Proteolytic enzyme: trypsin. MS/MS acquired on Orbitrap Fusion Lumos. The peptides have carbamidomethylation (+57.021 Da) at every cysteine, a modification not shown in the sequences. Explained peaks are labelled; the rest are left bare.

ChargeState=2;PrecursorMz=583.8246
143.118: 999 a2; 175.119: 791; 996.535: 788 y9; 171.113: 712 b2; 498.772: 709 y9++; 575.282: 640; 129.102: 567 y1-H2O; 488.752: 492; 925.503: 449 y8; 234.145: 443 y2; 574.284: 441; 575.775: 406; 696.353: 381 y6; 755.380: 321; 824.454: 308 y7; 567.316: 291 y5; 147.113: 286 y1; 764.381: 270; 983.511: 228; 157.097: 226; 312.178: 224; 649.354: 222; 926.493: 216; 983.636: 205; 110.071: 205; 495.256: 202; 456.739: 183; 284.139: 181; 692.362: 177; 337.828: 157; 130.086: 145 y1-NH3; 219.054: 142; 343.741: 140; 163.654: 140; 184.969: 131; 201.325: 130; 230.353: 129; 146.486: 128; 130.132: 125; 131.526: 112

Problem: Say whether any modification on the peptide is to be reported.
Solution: No reportable modification.

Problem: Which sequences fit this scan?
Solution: AVATKEYVASK
How sure: 99%
Competing matches: none in contention

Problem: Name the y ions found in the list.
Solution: y1, y2, y5, y6, y7, y8 and y9.

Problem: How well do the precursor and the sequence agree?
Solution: By calculation the m/z is 583.8244, which means an error of +0.3 ppm.

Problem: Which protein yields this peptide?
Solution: Trimeric autotransporter adhesin (Fjoh_2050, A5FI90), residues 322 to 332.

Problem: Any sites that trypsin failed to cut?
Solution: 1 (after K5).